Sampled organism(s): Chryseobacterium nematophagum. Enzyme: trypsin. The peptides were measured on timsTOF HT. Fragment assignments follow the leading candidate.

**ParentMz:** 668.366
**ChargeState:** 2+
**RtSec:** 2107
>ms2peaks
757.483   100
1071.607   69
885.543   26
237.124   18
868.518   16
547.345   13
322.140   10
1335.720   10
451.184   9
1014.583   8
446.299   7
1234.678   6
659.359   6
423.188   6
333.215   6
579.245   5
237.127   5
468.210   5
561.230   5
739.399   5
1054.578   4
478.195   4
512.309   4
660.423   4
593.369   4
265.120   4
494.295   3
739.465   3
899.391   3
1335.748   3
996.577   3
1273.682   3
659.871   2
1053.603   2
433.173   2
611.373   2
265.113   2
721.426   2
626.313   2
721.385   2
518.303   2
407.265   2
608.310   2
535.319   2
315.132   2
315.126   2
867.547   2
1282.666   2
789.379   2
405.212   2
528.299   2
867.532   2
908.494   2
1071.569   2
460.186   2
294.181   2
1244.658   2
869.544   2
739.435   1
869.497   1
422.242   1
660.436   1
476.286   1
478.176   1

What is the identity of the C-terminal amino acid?
K, lysine.

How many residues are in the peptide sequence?
A total of 12 residues.

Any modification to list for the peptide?
No reportable modification.

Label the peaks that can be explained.
333.215 y3 +SVK; 446.299 y4 +L; 547.345 y5 +T; 660.423 y6 +L; 757.483 y7 +P; 885.543 y8 +Q; 1014.583 y9 +E; 1071.607 y10 +G; 1234.678 y11 +Y; 265.120 b2 +TY; 322.140 b3 +G; 451.184 b4 +E; 579.245 b5 +Q; 789.379 b7 +PL; 739.465 y7-H2O; 867.532 y8-H2O; 868.518 y8-NH3; 996.577 y9-H2O; 1053.603 y10-H2O; 1054.578 y10-NH3; 433.173 b4-H2O; 561.230 b5-H2O; 237.124 a2; 423.188 a4; 659.359 parent-H2O 2+; 1335.720 parent; 315.132 int(GEQ); 478.195 int(YGEQ); 512.309 int(PLTLS); 611.373 int(PLTLSV)

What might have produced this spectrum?
TYGEQPLTLSVK
Confidence: 99%
Lower-ranked matches: none

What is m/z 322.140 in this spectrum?
At m/z 322.140 the ion is b3, which denotes the first 3 residues (TYG), charge 1+.

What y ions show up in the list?
y3, y4, y5, y6, y7, y8, y9, y10 and y11.

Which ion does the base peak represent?
Peak at m/z 757.483, assigned y7: the last 7 residues (PLTLSVK), charge 1+.

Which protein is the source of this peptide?
Beta sliding clamp (dnaN, A0A3M7TGK3), residues 80 to 91.